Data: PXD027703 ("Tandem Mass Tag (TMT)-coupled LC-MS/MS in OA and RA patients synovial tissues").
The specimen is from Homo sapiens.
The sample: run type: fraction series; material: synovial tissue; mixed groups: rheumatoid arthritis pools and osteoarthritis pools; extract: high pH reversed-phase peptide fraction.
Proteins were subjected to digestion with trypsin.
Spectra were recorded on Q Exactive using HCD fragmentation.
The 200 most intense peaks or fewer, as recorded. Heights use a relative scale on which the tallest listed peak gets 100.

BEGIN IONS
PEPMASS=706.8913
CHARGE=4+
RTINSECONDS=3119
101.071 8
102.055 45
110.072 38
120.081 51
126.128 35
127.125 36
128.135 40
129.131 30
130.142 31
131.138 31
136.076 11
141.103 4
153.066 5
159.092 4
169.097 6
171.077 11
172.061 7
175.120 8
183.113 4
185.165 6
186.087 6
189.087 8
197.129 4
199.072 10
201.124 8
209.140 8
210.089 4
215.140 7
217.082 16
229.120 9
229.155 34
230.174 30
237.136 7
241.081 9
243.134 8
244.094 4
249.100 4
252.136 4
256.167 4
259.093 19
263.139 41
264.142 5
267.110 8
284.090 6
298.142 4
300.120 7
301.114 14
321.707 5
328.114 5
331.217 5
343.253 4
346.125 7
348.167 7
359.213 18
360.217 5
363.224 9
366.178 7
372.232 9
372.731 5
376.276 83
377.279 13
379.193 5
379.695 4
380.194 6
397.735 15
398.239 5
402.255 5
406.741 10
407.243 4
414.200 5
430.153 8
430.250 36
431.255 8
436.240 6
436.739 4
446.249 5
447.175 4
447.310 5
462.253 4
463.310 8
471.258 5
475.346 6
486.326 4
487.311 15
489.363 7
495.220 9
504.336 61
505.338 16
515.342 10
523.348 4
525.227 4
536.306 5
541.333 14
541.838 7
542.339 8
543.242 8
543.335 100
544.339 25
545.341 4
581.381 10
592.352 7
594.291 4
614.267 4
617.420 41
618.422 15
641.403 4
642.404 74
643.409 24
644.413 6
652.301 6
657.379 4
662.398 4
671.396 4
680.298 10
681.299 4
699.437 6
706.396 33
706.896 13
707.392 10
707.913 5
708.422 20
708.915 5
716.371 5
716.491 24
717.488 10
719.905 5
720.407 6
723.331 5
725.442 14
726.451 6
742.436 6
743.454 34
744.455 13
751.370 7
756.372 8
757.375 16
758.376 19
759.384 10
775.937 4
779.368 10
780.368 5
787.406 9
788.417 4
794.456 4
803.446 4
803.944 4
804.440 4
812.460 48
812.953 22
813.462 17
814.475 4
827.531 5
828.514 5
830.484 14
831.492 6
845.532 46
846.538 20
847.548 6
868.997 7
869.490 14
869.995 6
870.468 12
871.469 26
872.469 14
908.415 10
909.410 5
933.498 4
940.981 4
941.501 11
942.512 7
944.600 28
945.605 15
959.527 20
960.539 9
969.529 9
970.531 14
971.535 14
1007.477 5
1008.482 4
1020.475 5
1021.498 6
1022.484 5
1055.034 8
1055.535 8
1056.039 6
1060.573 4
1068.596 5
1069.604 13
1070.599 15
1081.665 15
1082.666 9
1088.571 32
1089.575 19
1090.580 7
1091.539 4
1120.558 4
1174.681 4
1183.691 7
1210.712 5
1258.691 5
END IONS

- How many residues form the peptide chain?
  21 amino acid residues.

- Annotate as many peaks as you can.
  376.28 (y1 +K(+229.16)), 504.34 (y2 +Q), 617.42 (y3 +L), 716.49 (y4 +V), 845.53 (y5 +E), 944.60 (y6 +V), 1081.67 (y7 +H), 541.33 (y7 2+), 1210.71 (y8 +E), 662.40 (y9 2+ +L), 719.91 (y10 2+ +D), 869.00 (y13 2+ +LGQ), 359.21 (b1 +(+229.16)-E), 430.25 (b2 +A), 543.34 (b3 +I), 642.40 (b4 +V), 743.45 (b5 +T), 830.48 (b6 +S), 959.53 (b7 +E), 1088.57 (b8 +E), 940.98 (b15 2+), 1055.03 (b17 2+ +VE), 486.33 (y2-H2O), 487.31 (y2-NH3), 803.45 (y12-H2O 2+), 803.94 (y12-NH3 2+), 725.44 (b5-H2O), 331.22 (a1), 402.26 (a2), 515.34 (a3), 1060.57 (a8), 706.90 (parent 4+), 171.08 (internal TS-H2O), 183.11 (internal VT-H2O), 186.09 (internal GQ), 189.09 (internal TS), 199.07 (internal SE-H2O), 201.12 (internal VT), 209.14 (internal HV-CO), 215.14 (internal EL-CO), 217.08 (internal SE), 229.12 (internal DL), 237.14 (internal HV), 241.08 (internal EE-H2O), 243.13 (internal EL), 244.09 (internal QD), 249.10 (internal EH-H2O), 259.09 (internal EE), 267.11 (internal EH), 301.11 (internal GQD), 328.11 (internal SEE-H2O), 346.13 (internal SEE), 348.17 (internal EHV-H2O), 366.18 (internal EHV), 380.19 (internal LEH), 414.20 (internal LGQD), 447.18 (internal TSEE), 495.22 (internal DLEH), 101.07 (immonium Q), 102.06 (immonium E), 110.07 (immonium H), 126.13 (reporter), 127.13 (reporter), 128.14 (reporter), 129.13 (reporter), 130.14 (reporter), 131.14 (reporter), 360.22 (b1 iso1), 377.28 (y1 iso1), 431.26 (b2 iso1), 505.34 (y2 iso1), 541.84 (y7 2+ iso1), 542.34 (y7 2+ iso2), 544.34 (b3 iso1), 545.34 (b3 iso2), 618.42 (y3 iso1), 643.41 (b4 iso1), 644.41 (b4 iso2), 717.49 (y4 iso1), 720.41 (y10 2+ iso1), 726.45 (b5-H2O iso1), 744.46 (b5 iso1), 804.44 (y12-NH3 2+ iso1), 831.49 (b6 iso1), 846.54 (y5 iso1), 847.55 (y5 iso2), 945.61 (y6 iso1), 960.54 (b7 iso1), 1055.54 (b17 2+ iso1), 1056.04 (b17 2+ iso2), 1082.67 (y7 iso1), 1089.58 (b8 iso1), 1090.58 (b8 iso2)

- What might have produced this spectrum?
  1) (+229.16)-EAIVTSEELGQDLEHVEVLQK(+229.16) (99%)

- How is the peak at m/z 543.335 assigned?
  m/z 543.335 = b3; the first 3 residues (EAI), charge 1+.

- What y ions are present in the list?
  y1, y2, y3, y4, y5, y6, y7, y8, y9, y10 and y13.

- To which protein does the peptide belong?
  Spectrin alpha chain, non-erythrocytic 1 (SPTAN1, Q13813), residues 169 to 189.

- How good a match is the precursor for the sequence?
  The calculated value is m/z 706.8891, and the resulting error is +3.2 ppm.